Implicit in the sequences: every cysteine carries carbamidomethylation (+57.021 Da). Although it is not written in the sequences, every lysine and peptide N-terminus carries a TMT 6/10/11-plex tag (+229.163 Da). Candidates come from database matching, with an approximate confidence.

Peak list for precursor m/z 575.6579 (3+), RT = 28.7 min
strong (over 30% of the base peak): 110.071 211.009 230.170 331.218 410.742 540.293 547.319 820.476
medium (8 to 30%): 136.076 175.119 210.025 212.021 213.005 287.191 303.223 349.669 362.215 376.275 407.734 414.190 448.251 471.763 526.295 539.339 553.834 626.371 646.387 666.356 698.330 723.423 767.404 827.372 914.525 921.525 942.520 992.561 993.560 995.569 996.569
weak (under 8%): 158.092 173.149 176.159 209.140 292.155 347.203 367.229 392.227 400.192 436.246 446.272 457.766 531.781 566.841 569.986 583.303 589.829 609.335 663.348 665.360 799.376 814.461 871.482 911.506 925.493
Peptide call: RLAEDGAHVVVSSR
Probability correct: 0.99
Other possibilities: none close
Chemical formula: C70[13C]4H126N23[15N]O23 | Calculated mass: 1723.9532 Da | Mass error: -0.8 ppm | Bond coverage: 7 of 13 | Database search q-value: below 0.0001 | Protein: Dehydrogenase/reductase SDR family member 4 (Dhrs4, Q99LB2) | Taxon: Mus musculus | Neutral mass: 1723.952 Da
What each peak is: 110.07 (imm H); 230.17 (whole tag); 547.32 (y5); 540.29 (b8++); 646.39 (y6); 942.52 (b7); 175.12 (y1); 407.73 (b5++); 914.53 (a7); 448.25 (y4); 471.76 (b7++); 911.51 (y9); 814.46 (b5); 589.83 (b9++); 925.49 (b7-NH3); 392.23 (y7++); 158.09 (y1-NH3); 569.99 (precursor-NH3+++); 871.48 (b6); 436.25 (b6++); 531.78 (b8-NH3++)

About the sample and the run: The sample was obtained from Mus musculus. Conditions of this sample: strain: C57BL/6N; sex: male and female mixed in TMT set. Proteolytic enzyme: trypsin. Instrument = Orbitrap Exploris 240; fragmentation = HCD.